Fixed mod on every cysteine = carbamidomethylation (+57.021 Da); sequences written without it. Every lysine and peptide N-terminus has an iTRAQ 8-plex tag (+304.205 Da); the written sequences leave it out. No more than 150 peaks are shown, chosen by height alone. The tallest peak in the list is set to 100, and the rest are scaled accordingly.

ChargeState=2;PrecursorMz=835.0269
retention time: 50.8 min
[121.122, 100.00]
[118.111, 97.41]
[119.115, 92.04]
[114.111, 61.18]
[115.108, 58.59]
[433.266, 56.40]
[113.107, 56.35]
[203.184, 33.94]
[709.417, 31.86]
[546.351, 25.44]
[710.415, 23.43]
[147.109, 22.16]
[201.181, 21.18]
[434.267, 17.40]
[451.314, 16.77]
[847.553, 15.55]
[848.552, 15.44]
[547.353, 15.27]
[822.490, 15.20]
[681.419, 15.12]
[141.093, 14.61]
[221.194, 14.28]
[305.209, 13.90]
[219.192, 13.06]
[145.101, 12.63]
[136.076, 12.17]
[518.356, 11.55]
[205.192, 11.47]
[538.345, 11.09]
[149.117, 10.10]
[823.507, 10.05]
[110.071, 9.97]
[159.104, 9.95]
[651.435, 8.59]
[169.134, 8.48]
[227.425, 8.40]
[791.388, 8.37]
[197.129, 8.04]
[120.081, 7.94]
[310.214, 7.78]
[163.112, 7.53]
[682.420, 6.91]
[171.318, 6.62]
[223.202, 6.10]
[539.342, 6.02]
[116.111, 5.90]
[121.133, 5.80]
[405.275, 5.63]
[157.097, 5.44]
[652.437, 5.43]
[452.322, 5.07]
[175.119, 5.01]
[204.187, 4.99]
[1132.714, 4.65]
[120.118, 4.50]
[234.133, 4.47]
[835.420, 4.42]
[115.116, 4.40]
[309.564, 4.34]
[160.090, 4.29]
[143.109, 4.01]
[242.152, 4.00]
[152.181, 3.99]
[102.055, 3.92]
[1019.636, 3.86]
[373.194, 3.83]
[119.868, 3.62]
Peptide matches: {"QLYLPVLSK": "confident"}
Modified residues: only the fixed ones | Chemical formula: C65[13C]14H133N17[15N]2O19 | Calculated monoisotopic mass: 1668.0436 Da | Precursor mass error: -2.6 ppm | Explained intensity: 71% | Backbone bonds with an ion: 7 of 8
Assigned peaks: 451.314 y1 +K | 538.345 y2 +S | 651.435 y3 +L | 847.553 y5 +PV | 433.266 b1 +Q | 546.351 b2 +L | 709.417 b3 +Y | 822.490 b4 +L | 405.275 a1 | 518.356 a2 | 681.419 a3 | 136.076 imm Y | 305.209 tag ion | 113.107 reporter | 114.111 reporter | 115.108 reporter | 115.116 reporter | 116.111 reporter | 118.111 reporter | 119.115 reporter | 120.118 reporter | 121.122 reporter | 434.267 b1 iso1 | 452.322 y1 iso1 | 547.353 b2 iso1 | 652.437 y3 iso1 | 682.420 a3 iso1 | 710.415 b3 iso1 | 848.552 y5 iso1

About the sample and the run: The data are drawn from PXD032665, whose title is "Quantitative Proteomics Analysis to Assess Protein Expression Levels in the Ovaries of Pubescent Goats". Sample species: Capra hircus. The sample: strain: Anhui white goat; material: ovary; itraq mix: prepubertal and pubertal ovaries. Digestion protease: trypsin. Acquisition was done on Q Exactive HF.